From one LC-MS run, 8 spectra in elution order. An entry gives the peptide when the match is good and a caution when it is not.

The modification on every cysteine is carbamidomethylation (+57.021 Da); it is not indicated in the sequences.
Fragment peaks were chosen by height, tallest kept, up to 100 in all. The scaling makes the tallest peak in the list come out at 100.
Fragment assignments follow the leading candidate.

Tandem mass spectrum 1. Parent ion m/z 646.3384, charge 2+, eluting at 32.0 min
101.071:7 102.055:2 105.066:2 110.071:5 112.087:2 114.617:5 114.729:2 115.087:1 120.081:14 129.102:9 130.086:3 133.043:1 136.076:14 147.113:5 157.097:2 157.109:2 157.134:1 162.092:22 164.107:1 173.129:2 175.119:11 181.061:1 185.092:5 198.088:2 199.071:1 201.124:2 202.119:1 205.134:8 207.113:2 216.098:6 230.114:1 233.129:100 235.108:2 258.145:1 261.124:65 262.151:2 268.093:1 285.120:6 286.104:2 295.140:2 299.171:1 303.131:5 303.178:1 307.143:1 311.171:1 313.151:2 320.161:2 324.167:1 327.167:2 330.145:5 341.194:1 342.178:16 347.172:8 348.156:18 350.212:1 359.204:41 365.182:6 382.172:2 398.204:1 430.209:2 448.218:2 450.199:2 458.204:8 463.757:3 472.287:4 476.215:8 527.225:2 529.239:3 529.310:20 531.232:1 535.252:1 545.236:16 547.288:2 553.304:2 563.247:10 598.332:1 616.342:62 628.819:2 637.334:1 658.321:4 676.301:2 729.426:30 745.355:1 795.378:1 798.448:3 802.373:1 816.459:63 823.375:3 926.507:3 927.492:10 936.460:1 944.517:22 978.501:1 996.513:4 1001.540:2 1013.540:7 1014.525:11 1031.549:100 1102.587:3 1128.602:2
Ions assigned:
ion	m/z
y1	175.12
y2	262.15
y3	359.20
y4	472.29
y5	529.31
y6	616.34
y7	729.43
y8	816.46
y9	944.52
y10	1031.55
y11	1102.59
b2	261.12
b3	348.16
b4	476.22
b5	563.25
y1-H2O	157.11
y3-H2O	341.19
y3-NH3	342.18
y6-H2O	598.33
y8-H2O	798.45
y9-H2O	926.51
y9-NH3	927.49
y9-H2O++	463.76
y10-H2O	1013.54
y10-NH3	1014.53
b3-H2O	330.15
b4-H2O	458.20
b5-H2O	545.24
b6-H2O	658.32
b7-H2O	745.36
b8-H2O	802.37
a1	162.09
a2	233.13
a3	320.16
a4	448.22
a5	535.25
parent-H2O++	637.33
int(PS-CO)	157.10
int(SI-CO)	173.13
int(PS)	185.09
int(SQ-H2O)	198.09
int(SI)	201.12
int(SQ)	216.10
int(ISG)	258.15
int(SQS-H2O)	285.12
int(SQS)	303.13
imm(Q)	101.07
imm(R-NH3)	112.09
imm(Y)	136.08
Best match: (+26)-YASQSISGIPSR - 0.80

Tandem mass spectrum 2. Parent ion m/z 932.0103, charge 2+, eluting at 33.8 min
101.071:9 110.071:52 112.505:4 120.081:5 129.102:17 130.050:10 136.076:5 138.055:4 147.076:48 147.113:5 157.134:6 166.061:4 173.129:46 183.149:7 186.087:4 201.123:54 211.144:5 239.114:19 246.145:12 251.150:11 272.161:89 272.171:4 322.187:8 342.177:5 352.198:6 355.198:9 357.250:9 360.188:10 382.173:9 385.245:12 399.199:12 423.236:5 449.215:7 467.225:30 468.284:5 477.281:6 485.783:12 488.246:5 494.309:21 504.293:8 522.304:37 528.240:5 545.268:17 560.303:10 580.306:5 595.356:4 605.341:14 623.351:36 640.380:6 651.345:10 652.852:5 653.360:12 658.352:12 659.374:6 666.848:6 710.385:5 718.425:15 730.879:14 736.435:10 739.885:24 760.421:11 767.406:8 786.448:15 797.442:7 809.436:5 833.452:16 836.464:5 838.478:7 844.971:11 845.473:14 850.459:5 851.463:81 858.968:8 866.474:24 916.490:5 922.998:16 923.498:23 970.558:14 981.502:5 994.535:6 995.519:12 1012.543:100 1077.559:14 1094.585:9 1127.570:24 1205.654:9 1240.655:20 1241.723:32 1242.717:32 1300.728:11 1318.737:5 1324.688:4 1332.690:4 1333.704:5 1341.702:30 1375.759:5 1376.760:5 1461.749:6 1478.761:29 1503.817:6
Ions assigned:
ion	m/z
y1	147.08
y2	246.15
y4	360.19
y5	488.25
y6	545.27
y7	658.35
y8	786.45
y10	1012.54
y11	1127.57
y12	1240.66
y13	1341.70
y14	1478.76
y14++	739.89
b2	201.12
b3	272.16
b4	385.25
b5	522.30
b6	623.35
b7	736.44
b8	851.46
b10	1077.56
b11	1205.65
b12	1318.74
b13	1375.76
b14	1503.82
b16++	809.44
b17++	858.97
y1-NH3	130.05
y4-H2O	342.18
y6-NH3	528.24
y10-H2O	994.54
y10-NH3	995.52
y14-H2O++	730.88
b5-H2O	504.29
b6-H2O	605.34
b7-H2O	718.43
b8-H2O	833.45
b12-H2O	1300.73
b17-NH3++	850.46
a2	173.13
a4	357.25
a5	494.31
a6	595.36
parent-H2O++	923.00
parent-NH3++	923.50
int(GQ)	186.09
int(HT)	239.11
int(IH)	251.15
int(AIH)	322.19
int(IHT)	352.20
int(PEK)	355.20
int(AIHT)	423.24
int(HTLD)	467.23
int(PEKL)	468.28
int(PEKLGQ)	653.36
imm(Q)	101.07
imm(H)	110.07
b13 isotope	1376.76
Best match: TVAIHTLDPEKLGQGGVQ - 0.90

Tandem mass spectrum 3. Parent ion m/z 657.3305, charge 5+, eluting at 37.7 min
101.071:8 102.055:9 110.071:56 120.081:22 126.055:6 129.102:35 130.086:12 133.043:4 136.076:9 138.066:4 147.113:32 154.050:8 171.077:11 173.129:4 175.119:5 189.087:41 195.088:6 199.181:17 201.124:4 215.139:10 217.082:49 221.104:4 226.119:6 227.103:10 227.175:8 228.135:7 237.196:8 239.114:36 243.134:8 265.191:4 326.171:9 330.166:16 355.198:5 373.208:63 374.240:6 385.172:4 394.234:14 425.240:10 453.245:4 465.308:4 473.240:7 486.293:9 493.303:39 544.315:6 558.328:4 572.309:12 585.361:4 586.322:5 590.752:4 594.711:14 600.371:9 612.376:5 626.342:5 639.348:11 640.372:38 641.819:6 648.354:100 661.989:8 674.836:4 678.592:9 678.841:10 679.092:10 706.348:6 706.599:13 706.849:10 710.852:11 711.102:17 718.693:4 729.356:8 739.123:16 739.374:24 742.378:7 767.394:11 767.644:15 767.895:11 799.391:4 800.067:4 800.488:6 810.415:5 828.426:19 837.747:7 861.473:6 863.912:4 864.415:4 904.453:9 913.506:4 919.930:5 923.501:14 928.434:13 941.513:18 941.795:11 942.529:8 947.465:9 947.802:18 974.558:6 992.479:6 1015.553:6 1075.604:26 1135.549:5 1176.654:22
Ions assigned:
ion	m/z
y1	147.11
y3	374.24
y10++	641.82
y13++	799.39
y14++	863.91
y15++	928.43
y16++	992.48
y16+++	661.99
y18+++	718.69
y21+++	837.75
y23+++	904.45
y24+++	947.47
b2	217.08
b3	330.17
y1-H2O	129.10
y1-NH3	130.09
b4-H2O	425.24
a2	189.09
imm(Q)	101.07
imm(E)	102.06
imm(H)	110.07
y14++ isotope	864.42
y24+++ isotope	947.80
Best match: SELLESLNKDAVKEEDSLHW(diox)QRPGDVQK - 0.35

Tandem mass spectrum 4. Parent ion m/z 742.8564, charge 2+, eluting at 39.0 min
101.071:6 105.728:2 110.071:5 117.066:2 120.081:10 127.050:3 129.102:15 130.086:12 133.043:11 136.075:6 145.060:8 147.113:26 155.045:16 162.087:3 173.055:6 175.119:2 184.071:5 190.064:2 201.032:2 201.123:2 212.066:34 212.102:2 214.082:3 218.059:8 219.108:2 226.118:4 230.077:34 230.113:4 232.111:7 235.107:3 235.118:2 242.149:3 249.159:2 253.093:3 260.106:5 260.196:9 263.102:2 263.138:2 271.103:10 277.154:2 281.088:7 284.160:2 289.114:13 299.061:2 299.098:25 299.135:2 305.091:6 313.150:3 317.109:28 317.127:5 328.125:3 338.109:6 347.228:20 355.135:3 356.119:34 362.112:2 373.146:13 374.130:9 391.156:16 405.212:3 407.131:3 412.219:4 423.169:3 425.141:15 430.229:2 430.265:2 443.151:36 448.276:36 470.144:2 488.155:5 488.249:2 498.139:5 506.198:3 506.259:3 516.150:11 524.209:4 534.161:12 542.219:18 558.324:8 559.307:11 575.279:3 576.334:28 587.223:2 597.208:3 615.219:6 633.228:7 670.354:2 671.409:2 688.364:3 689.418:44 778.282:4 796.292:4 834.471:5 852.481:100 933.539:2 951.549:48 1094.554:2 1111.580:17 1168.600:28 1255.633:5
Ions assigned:
ion	m/z
y1	147.11
y2	260.20
y3	347.23
y4	448.28
y5	576.33
y6	689.42
y7	852.48
y8	951.55
y9	1111.58
y10	1168.60
y11	1255.63
b2	173.06
b3	230.08
b4	317.11
b5	374.13
b6	534.16
b7	633.23
b8	796.29
y1-H2O	129.10
y1-NH3	130.09
y4-H2O	430.27
y5-H2O	558.32
y5-NH3	559.31
y6-H2O	671.41
y7-H2O	834.47
y8-H2O	933.54
y9-NH3	1094.55
b2-H2O	155.05
b3-H2O	212.07
b4-H2O	299.10
b5-H2O	356.12
b6-H2O	516.15
b7-H2O	615.22
b8-H2O	778.28
a2	145.06
a4	289.11
int(GC-CO)	190.06
int(SL)	201.12
int(QT-H2O)	212.10
int(GC)	218.06
int(QT)	230.11
int(CV-CO)	232.11
int(LQ)	242.15
int(YL-CO)	249.16
int(CV)	260.11
int(VY)	263.14
int(YL)	277.15
int(SGC)	305.09
int(GCV)	317.13
int(GSGC)	362.11
int(YLQ)	405.21
int(CVY)	423.17
int(LQTS)	430.23
int(YLQT)	506.26
imm(Q)	101.07
imm(C(cam))	133.04
imm(Y)	136.08
Best match: (fo)-GSGSGCVYLQTSLK - 0.75 / GS(fo)GSGCVYLQTSLK - 0.10

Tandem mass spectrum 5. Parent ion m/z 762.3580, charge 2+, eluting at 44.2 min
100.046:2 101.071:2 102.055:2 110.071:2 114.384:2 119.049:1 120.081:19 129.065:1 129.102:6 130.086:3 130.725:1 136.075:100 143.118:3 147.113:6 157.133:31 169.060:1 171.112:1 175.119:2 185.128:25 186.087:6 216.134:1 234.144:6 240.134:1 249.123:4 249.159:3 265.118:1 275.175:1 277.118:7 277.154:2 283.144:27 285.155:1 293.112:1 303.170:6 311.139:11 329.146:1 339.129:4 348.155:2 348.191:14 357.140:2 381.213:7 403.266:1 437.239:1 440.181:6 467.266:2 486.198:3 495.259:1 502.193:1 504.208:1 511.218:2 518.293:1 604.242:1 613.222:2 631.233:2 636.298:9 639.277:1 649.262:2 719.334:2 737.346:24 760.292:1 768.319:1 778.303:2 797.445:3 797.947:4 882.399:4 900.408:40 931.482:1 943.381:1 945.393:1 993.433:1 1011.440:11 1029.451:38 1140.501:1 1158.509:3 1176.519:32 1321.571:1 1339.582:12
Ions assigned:
ion	m/z
y1	147.11
y2	234.14
y3	381.21
y6	636.30
y7	737.35
y8	900.41
y9	1029.45
y10	1176.52
y11	1339.58
b2	185.13
b3	348.19
b4	495.26
y1-H2O	129.10
y1-NH3	130.09
y2-H2O	216.13
y7-H2O	719.33
y8-H2O	882.40
y9-H2O	1011.44
y10-H2O	1158.51
y11-H2O	1321.57
a2	157.13
a4	467.27
int(TF)	249.12
int(LY-CO)	249.16
int(YT)	265.12
int(FE)	277.12
int(LY)	277.15
int(YF-CO)	283.14
int(EY)	293.11
int(YF)	311.14
int(TD(-h2o)GT)	357.14
int(YFE)	440.18
imm(E)	102.06
imm(F)	120.08
imm(Y)	136.08
Best match: ALYFEYTD(-h2o)GTFSK - 0.50 / ALYFEYTDGT(-h2o)FSK - 0.35

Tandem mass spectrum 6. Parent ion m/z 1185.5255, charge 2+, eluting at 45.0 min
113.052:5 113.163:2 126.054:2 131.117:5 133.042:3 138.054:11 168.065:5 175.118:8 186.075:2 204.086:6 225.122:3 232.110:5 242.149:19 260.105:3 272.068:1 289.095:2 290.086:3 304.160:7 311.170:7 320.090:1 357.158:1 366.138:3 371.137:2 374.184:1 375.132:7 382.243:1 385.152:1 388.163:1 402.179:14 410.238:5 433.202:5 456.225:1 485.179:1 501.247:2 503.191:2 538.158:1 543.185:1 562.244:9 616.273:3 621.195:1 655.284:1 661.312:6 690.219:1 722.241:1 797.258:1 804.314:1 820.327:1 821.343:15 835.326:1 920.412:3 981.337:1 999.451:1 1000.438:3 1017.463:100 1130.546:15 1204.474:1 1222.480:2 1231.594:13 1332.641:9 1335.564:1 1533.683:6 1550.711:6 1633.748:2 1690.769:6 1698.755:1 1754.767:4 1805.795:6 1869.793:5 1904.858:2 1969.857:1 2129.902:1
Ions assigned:
ion	m/z
y1	175.12
y2	304.16
y3	433.20
y4	562.24
y5	661.31
y6	821.34
y7	920.41
y8	1017.46
y9	1130.55
y10	1231.59
y11	1332.64
y12	1550.71
y14	1754.77
y15	1869.79
b2	242.15
b3	402.18
b4	501.25
b5	616.27
b7	820.33
y6-NH3	804.31
y8-H2O	999.45
y8-NH3	1000.44
y12-NH3	1533.68
y13-CH4SO	1633.75
y14-CH4SO	1690.77
y15-CH4SO	1805.80
y16-CH4SO	1904.86
b2-NH3	225.12
b3-NH3	385.15
b6-H2O	655.28
b10-H2O	1222.48
b11-H2O	1335.56
a3	374.18
int(CV-CO)	232.11
int(CV)	260.11
int(QC)	289.10
int(DGM(ox))	320.09
int(PVC)	357.16
int(CVD)	375.13
int(QCV)	388.16
int(PVCV)	456.23
int(QCVD)	503.19
int(DGM(ox)W(diox))	538.16
imm(C(cam))	133.04
Best match: IQCVDGM(ox)W(diox)TTLPVCVEEER - 0.90

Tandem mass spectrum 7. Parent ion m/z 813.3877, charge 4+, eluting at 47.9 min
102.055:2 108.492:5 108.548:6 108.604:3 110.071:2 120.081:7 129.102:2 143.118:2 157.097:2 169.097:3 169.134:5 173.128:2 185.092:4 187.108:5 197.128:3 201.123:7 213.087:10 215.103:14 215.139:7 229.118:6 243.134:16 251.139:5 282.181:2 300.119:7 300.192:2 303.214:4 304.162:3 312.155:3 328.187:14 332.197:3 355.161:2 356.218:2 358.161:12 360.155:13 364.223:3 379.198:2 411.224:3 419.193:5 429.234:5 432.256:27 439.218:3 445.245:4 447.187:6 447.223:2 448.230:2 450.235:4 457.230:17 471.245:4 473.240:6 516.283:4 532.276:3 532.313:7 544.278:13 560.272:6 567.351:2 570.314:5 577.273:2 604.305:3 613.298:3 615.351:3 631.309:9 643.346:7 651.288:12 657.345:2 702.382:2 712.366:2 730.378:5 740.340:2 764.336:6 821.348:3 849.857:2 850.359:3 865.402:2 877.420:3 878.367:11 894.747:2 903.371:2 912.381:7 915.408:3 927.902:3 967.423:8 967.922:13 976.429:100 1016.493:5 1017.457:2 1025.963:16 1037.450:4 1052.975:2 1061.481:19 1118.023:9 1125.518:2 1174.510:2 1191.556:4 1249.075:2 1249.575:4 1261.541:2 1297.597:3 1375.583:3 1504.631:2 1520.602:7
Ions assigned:
ion	m/z
y2	303.21
y3	432.26
y5	604.31
y6	764.34
y7	877.42
y7++	439.22
y8	1037.45
y9	1174.51
y10	1261.54
y11	1375.58
y12	1504.63
y13++	821.35
y14++	849.86
y15++	878.37
y16++	927.90
y17++	976.43
y17+++	651.29
y18++	1025.96
y19++	1061.48
y20++	1118.02
y21++	1191.56
y22++	1249.08
y23++	1297.60
y23+++	865.40
b2	215.10
b3	328.19
b4	457.23
b5	570.31
b6	657.35
b9	1016.49
y1-H2O	129.10
y17-H2O++	967.42
y17-NH3++	967.92
y18-NH3++	1017.46
y19-NH3++	1052.98
a2	187.11
a3	300.19
a4	429.23
int(VG)	157.10
int(VP-CO)	169.13
int(IS-CO)	173.13
int(SP)	185.09
int(VP)	197.13
int(IS)	201.12
int(PD)	213.09
int(LE-CO)	215.14
int(DL)	229.12
int(LE)	243.13
int(SPD)	300.12
int(FLA)	332.20
int(LEI)	356.22
int(DLE)	358.16
int(PDF)	360.16
int(SPDF)	447.19
int(DFLA)	447.22
int(PVGGH)	448.23
int(DLEI)	471.25
int(PDFL)	473.24
int(PDFLA)	544.28
int(PVGGHE)	577.27
int(PDFLAV)	643.35
imm(E)	102.06
imm(H)	110.07
imm(F)	120.08
y14++ isotope	850.36
y22++ isotope	1249.58
Best match: VDLEISPDFLAVPVGGHENSHCICGN(deam)ERK - 0.98

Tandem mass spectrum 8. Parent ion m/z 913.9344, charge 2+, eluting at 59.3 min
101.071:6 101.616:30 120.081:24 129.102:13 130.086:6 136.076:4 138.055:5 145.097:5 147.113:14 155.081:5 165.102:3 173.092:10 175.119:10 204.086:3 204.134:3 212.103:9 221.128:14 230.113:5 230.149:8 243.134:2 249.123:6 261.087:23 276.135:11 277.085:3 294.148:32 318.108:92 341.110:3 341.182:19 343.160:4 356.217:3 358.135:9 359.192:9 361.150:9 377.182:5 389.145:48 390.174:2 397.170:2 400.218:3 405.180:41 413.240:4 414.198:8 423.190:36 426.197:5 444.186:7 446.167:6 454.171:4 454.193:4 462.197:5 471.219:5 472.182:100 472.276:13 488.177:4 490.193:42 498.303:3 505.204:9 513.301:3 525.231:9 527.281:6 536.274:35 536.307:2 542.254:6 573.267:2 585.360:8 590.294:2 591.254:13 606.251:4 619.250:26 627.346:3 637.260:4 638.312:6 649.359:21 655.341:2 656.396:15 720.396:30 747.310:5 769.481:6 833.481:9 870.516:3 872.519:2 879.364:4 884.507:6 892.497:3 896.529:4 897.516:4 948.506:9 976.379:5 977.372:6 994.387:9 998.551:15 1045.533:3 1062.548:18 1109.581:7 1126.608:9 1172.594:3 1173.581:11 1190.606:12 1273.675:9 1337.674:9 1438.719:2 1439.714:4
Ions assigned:
ion	m/z
y1	147.11
y2	294.15
y3	423.19
y4	536.27
y5	649.36
y6	720.40
y7	833.48
y8	948.51
y9	1062.55
y10	1190.61
y11	1337.67
y12	1438.72
b2	261.09
b3	318.11
b4	389.15
b5	490.19
b6	637.26
b8	879.36
b9	994.39
y1-H2O	129.10
y1-NH3	130.09
y2-CH4SO	230.15
y2-H2O	276.14
y3-CH4SO	359.19
y3-H2O	405.18
y4-CH4SO	472.28
y5-CH4SO	585.36
y6-CH4SO	656.40
y7-CH4SO	769.48
y8-CH4SO	884.51
y9-CH4SO	998.55
y10-CH4SO	1126.61
y10-H2O	1172.59
y10-NH3	1173.58
y11-CH4SO	1273.68
b5-H2O	472.18
b6-H2O	619.25
b7-H2O	747.31
b9-H2O	976.38
a4	361.15
a5	462.20
int(AT-CO)	145.10
int(AT-H2O)	155.08
int(AT)	173.09
int(GAT-H2O)	212.10
int(TF-CO)	221.13
int(GAT)	230.11
int(IE)	243.13
int(TF)	249.12
int(EM(ox))	277.09
int(NDI)	343.16
int(LIE)	356.22
int(QND)	358.14
int(TFQ)	377.18
int(FQN)	390.17
int(DIAL)	413.24
int(NDIA)	414.20
int(QNDI)	471.22
int(FQND)	505.20
imm(Q)	101.07
imm(F)	120.08
imm(Y)	136.08
y12 isotope	1439.71
Best match: YN(-nh3)GATFQNDIALIEM(ox)K - 0.70

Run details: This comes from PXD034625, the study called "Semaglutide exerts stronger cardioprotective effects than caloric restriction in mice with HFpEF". This one is from Mus musculus. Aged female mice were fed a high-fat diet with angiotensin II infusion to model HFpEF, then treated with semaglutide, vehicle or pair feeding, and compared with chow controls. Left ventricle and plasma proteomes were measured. Recorded for this sample: material: blood plasma. The proteins underwent trypsin digestion. Precursors were fragmented using HCD.